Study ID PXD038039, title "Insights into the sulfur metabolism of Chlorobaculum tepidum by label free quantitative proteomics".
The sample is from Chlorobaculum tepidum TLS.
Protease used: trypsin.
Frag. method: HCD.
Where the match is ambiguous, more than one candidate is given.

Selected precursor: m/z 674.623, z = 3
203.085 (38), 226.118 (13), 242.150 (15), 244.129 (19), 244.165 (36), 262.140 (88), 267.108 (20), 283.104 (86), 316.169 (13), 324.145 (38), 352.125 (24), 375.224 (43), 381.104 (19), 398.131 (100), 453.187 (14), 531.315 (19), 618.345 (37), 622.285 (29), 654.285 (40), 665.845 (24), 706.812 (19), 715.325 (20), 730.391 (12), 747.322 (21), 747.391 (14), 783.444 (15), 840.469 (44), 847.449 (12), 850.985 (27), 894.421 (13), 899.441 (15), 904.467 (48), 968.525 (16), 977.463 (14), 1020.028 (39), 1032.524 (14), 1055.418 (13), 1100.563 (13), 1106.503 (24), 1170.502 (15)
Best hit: EGNDLWHEM(+15.99)M(+15.99)ESGVIDK
Conf.: 99%
Competing matches: n/a
Theoretical neutral mass: 2020.8506 Da; Backbone bonds with an ion: 9 of 16
Annotation: 398.131 (b4-H2O), 262.140 (y2), 283.104 (b3-H2O), 375.224 (y3), 654.285 (y11++), 324.145 (internal WH), 618.345 (y6), 622.285 (y11-CH4SO++), 1106.503 (y10-CH4SO), 747.322 (y12++), 715.325 (y12-CH4SO++), 267.108 (internal HE), 531.315 (y5), 244.129 (y2-H2O), 1170.502 (y10), 453.187 (internal WHE), 747.391 (y7), 977.463 (y9-CH4SO), 894.421 (y8)
Likely interfering peptide: MALQGGAGM(+15.99)VQLR (2+, m/z 674.35): 203.085 (b2), 316.169 (b3), 847.449 (y8), 904.467 (y9), 1032.524 (y10)